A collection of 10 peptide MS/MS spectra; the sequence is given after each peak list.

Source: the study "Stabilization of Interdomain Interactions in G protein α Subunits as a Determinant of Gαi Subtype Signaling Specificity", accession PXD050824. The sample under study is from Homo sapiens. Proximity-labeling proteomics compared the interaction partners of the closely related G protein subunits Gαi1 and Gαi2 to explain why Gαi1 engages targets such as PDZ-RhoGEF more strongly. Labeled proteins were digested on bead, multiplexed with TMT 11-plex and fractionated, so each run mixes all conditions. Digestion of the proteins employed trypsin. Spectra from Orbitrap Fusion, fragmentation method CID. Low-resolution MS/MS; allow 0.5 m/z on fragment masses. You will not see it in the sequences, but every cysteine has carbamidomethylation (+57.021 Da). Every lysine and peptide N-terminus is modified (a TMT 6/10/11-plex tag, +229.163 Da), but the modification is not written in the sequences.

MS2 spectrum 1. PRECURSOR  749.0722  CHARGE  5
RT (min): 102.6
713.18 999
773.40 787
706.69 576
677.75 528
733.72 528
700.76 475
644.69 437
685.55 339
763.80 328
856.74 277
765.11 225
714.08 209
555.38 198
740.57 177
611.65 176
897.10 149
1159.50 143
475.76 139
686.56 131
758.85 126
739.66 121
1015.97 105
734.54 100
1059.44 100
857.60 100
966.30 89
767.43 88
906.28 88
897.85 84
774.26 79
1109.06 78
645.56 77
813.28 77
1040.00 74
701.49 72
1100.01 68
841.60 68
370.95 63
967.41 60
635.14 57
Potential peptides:
  TQKPPQKPAPAVVSVTPAVKDPLVK | 90%
Modifications: only the fixed ones
Monoisotopic mass: 3740.3306 Da
Precursor mass error: -1.6 ppm
Intensity explained: 63%
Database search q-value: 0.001
Source protein: Integrator complex subunit 12 (INTS12, Q96CB8)
Location: 223-247
Neutral mass: 3740.325 Da
Assigned peaks: 685.55 y4; 713.18 y9²⁺; 763.80 y10²⁺; 813.28 y11²⁺; 856.74 y12²⁺; 906.28 y13²⁺; 1040.00 y16²⁺; 966.30 b12²⁺; 644.69 b12³⁺; 1015.97 b13²⁺; 677.75 b13³⁺; 1059.44 b14²⁺; 706.69 b14³⁺; 1109.06 b15²⁺; 1159.50 b16²⁺; 773.40 b16³⁺; 897.10 y13-H2O²⁺; 739.66 b15³⁺ or b7-H2O²⁺; 686.56 y4 M+1

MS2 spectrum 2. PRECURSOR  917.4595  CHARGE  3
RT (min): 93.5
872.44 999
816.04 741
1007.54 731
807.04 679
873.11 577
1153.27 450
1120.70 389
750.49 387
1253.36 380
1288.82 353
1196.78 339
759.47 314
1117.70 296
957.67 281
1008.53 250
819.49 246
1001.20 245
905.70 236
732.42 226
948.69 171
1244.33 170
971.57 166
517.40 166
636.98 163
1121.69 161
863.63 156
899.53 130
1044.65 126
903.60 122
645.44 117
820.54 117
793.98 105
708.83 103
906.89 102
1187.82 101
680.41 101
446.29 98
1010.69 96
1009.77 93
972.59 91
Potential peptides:
  SSHLEETGSDSGTLLSTSSQASLAR | 99%
Modifications: only the fixed ones
Monoisotopic mass: 2749.3569 Da
Precursor mass error: -0.1 ppm
Intensity explained: 82%
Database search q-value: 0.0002
Source protein: Rho GTPase-activating protein 21 (ARHGAP21, Q5T5U3)
Location: 1536-1560
Neutral mass: 2749.357 Da
Assigned peaks: 446.29 y4; 517.40 y5; 645.44 y6; 732.42 y7; 819.49 y8; 1007.54 y10; 1120.70 y11; 636.98 b10²⁺; 680.41 b11²⁺; 708.83 b12²⁺; 759.47 b13²⁺; 816.04 b14²⁺; 872.44 b15²⁺; 1117.70 b20²⁺; 1153.27 b21²⁺; 1196.78 b22²⁺; 1253.36 b23²⁺; 1288.82 b24²⁺; 750.49 b13-H2O²⁺; 807.04 b14-H2O²⁺; 863.63 b15-H2O²⁺; 957.67 b17-H2O²⁺; 1001.20 b18-H2O²⁺; 1044.65 b19-H2O²⁺; 1187.82 b22-H2O²⁺; 1244.33 b23-H2O²⁺; 820.54 y8 M+1; 1008.53 y10 M+1; 1121.69 y11 M+1

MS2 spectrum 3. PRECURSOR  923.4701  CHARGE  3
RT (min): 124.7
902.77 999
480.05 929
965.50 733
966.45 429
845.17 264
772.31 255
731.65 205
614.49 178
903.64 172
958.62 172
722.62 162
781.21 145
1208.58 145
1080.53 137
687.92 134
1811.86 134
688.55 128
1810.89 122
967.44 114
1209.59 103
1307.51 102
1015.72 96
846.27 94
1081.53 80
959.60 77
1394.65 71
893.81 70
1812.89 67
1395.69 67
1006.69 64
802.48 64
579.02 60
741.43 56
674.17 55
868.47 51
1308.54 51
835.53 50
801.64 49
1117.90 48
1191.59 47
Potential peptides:
  KGAQDPTAFSVQDPWFCEAR | 99%
Modifications: only the fixed ones
Monoisotopic mass: 2767.3794 Da
Precursor mass error: +3.3 ppm
Intensity explained: 85%
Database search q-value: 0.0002
Source protein: Lysine-rich nucleolar protein 1 (KNOP1, Q1ED39)
Location: 156-175
Neutral mass: 2767.388 Da
Assigned peaks: 868.47 y6; 965.50 y7; 1080.53 y8; 1208.58 y9; 1307.51 y10; 1394.65 y11; 1810.89 y15; 958.62 b5; 480.05 b5²⁺; 579.02 b7²⁺; 614.49 b8²⁺; 687.92 b9²⁺; 731.65 b10²⁺; 781.21 b11²⁺; 845.17 b12²⁺; 902.77 b13²⁺; 1117.90 b16²⁺; 1191.59 y9-NH3; 722.62 b10-H2O²⁺; 772.31 b11-H2O²⁺ or b11-NH3²⁺; 959.60 b5 M+1; 966.45 y7 M+1; 1081.53 y8 M+1; 1209.59 y9 M+1; 1308.54 y10 M+1; 1395.69 y11 M+1; 1811.86 y15 M+1

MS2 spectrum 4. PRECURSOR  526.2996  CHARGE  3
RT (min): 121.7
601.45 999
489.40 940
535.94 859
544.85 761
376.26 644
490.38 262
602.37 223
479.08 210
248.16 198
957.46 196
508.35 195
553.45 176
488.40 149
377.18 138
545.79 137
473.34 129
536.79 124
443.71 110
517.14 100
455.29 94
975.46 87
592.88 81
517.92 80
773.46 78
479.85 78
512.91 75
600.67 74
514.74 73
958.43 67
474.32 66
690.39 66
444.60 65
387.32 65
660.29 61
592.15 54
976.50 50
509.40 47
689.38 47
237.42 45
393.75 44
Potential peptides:
  GDEELDSLIK | 90%
Modifications: only the fixed ones
Monoisotopic mass: 1575.8761 Da
Precursor mass error: +0.5 ppm
Intensity explained: 69%
Neutral mass: 1575.877 Da
Assigned peaks: 376.26 y1; 489.40 y2; 689.38 y4; 660.29 b4; 773.46 b5; 387.32 b5²⁺; 975.46 b7; 488.40 b7²⁺; 544.85 b8²⁺; 601.45 b9²⁺; 393.75 y5-H2O²⁺; 957.46 b7-H2O; 535.94 b8-H2O²⁺; 377.18 y1 M+1; 490.38 y2 M+1; 958.43 b7-H2O M+1; 976.50 b7 M+1

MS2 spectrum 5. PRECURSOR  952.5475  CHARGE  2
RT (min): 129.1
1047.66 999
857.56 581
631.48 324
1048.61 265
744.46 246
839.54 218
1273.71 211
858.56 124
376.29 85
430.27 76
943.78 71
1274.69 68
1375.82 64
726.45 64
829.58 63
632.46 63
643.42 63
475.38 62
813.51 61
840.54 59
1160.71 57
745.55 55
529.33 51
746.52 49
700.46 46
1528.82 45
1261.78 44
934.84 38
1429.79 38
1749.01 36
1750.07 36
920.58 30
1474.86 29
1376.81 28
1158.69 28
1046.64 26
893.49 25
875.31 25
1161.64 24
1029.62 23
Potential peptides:
  AEVNTIPGFDGVVK | 99%
Modifications: only the fixed ones
Monoisotopic mass: 1903.0821 Da
Precursor mass error: -0.8 ppm
Intensity explained: 92%
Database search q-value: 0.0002
Source protein: Propionyl-CoA carboxylase alpha chain, mitochondrial (PCCA, P05165)
Location: 187-200
Neutral mass: 1903.080 Da
Assigned peaks: 376.29 y1; 475.38 y2; 631.48 y4; 746.52 y5; 893.49 y6; 1047.66 y8; 1160.71 y9; 1261.78 y10; 1375.82 y11; 1474.86 y12; 430.27 b2; 529.33 b3; 643.42 b4; 744.46 b5; 857.56 b6; 1158.69 b9; 1273.71 b10; 1429.79 b12; 1528.82 b13; 1029.62 y8-H2O; 726.45 b5-H2O; 839.54 b6-H2O; 829.58 a6; 943.78 p-H2O²⁺; 632.46 y4 M+1; 745.55 b5 M+1; 858.56 b6 M+1; 1048.61 y8 M+1; 1161.64 y9 M+1; 1274.69 b10 M+1; 1376.81 y11 M+1

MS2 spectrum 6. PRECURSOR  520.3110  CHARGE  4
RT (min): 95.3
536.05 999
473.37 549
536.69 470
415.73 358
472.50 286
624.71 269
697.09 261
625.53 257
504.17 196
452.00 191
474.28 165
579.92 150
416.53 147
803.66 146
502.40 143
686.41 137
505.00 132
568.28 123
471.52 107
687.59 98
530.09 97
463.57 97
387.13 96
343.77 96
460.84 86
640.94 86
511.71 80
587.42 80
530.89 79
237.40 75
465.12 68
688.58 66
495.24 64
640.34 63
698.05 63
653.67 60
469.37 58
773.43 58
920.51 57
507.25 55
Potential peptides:
  NNEVSFSQIKPK | 99%
Modifications: only the fixed ones
Monoisotopic mass: 2077.2140 Da
Precursor mass error: +0.4 ppm
Intensity explained: 59%
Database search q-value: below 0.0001
Source protein: Receptor-type tyrosine-protein phosphatase eta (PTPRJ, Q12913)
Location: 1005-1016
Neutral mass: 2077.215 Da
Assigned peaks: 473.37 y2; 237.40 y2²⁺; 415.73 y3²⁺; 472.50 y4²⁺; 536.69 y5²⁺; 579.92 y6²⁺; 653.67 y7²⁺; 697.09 y8²⁺; 465.12 y8³⁺; 587.42 b3; 686.41 b4; 773.43 b5; 920.51 b6; 460.84 b6²⁺; 504.17 b7²⁺; 568.28 b8²⁺; 624.71 b9²⁺; 803.66 b10²⁺; 452.00 b6-H2O²⁺; 495.24 b7-H2O²⁺; 387.13 y6³⁺ or b5²⁺; 474.28 y2 M+1

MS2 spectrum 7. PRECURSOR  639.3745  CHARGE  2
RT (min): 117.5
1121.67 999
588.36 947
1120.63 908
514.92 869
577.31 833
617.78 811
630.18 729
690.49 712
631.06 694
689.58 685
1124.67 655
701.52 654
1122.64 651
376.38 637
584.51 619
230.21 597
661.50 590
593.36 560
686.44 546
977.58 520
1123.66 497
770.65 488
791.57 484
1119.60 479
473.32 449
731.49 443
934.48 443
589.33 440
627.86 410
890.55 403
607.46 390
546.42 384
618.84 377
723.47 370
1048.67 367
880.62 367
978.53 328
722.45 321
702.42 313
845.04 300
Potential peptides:
  AFELTLQAR | 95%
Modifications: only the fixed ones
Monoisotopic mass: 1276.7342 Da
Precursor mass error: +0.2 ppm
Intensity explained: 27%
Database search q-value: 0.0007
Neutral mass: 1276.734 Da
Assigned peaks: 588.36 y5; 701.52 y6; 977.58 y8; 577.31 b3; 690.49 b4; 791.57 b5; 630.18 p-H2O²⁺; 589.33 y5 M+1; 702.42 y6 M+1; 978.53 y8 M+1

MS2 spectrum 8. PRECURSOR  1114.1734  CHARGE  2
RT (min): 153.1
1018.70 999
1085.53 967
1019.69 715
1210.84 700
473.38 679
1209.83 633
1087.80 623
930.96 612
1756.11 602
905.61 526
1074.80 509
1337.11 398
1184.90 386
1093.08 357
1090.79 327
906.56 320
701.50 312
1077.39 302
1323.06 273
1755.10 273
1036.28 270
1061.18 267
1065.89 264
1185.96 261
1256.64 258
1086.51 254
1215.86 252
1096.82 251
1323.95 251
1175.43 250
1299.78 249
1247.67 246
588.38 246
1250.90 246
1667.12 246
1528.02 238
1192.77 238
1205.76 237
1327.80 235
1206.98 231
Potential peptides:
  NMILGFLPVLQWLPK | 90%
Modifications: only the fixed ones
Monoisotopic mass: 2226.3368 Da
Precursor mass error: -2.1 ppm
Intensity explained: 38%
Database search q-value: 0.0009
Source protein: Sulfate transporter (SLC26A2, P50443)
Location: 87-101
Neutral mass: 2226.332 Da
Assigned peaks: 473.38 y2; 1209.83 y8; 1323.06 y9; 588.38 b3; 701.50 b4; 905.61 b6; 1018.70 b7; 1327.80 b10; 1755.10 b13; 1192.77 y8-NH3; 1299.78 a10; 906.56 b6 M+1; 1019.69 b7 M+1; 1323.95 y9 M+1

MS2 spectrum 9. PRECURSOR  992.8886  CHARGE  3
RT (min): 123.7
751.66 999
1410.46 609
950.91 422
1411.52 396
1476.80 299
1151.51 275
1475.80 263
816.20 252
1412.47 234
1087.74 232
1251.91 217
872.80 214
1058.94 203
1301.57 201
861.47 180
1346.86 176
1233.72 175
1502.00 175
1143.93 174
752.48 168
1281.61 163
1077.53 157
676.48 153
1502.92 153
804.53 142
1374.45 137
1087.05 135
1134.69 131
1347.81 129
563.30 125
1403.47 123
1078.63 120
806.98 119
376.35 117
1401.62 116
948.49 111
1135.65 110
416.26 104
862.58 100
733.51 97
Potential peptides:
  GEFLGQSEGVIEPNKELSEVK | 99%
Modifications: only the fixed ones
Monoisotopic mass: 2975.6424 Da
Precursor mass error: +0.5 ppm
Intensity explained: 75%
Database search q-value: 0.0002
Source protein: Golgin-45 (BLZF1, Q9H2G9)
Location: 107-127
Neutral mass: 2975.644 Da
Assigned peaks: 376.35 y1; 804.53 y5; 1502.00 y9; 751.66 y9²⁺; 816.20 y10²⁺; 872.80 y11²⁺; 950.91 y13²⁺; 1058.94 y15²⁺; 1151.51 y17²⁺; 1281.61 y19²⁺; 416.26 b2; 563.30 b3; 676.48 b4; 733.51 b5; 861.47 b6; 948.49 b7; 1077.53 b8; 1233.72 b10; 1346.86 b11; 1475.80 b12; 1087.05 b16²⁺; 1143.93 b17²⁺; 1251.91 b19²⁺; 1301.57 b20²⁺; 806.98 y10-H2O²⁺; 1134.69 b9 or b17-H2O²⁺; 862.58 b6 M+1; 1078.63 b8 M+1; 1347.81 b11 M+1; 1476.80 b12 M+1; 1502.92 y9 M+1

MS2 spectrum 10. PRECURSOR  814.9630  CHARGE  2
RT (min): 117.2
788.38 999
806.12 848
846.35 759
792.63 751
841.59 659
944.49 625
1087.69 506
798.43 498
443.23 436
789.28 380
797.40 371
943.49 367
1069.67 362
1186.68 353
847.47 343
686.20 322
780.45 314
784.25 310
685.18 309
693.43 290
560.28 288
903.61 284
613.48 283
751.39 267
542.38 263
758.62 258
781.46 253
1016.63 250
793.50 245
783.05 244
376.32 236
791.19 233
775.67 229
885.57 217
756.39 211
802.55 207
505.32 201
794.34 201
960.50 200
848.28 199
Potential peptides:
  NVVALDVEVATNR | 99%
Modifications: only the fixed ones
Monoisotopic mass: 1627.9096 Da
Precursor mass error: +1.1 ppm
Intensity explained: 42%
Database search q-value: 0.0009
Source protein: Low-density lipoprotein receptor-related protein 8 (LRP8, Q14114)
Location: 451-463
Neutral mass: 1627.911 Da
Assigned peaks: 560.28 y5; 788.38 y7; 903.61 y8; 1016.63 y9; 1087.69 y10; 1186.68 y11; 443.23 b2; 542.38 b3; 613.48 b4; 841.59 b6; 1069.67 b8; 885.57 y8-H2O; 806.12 p-H2O²⁺; 789.28 y7 M+1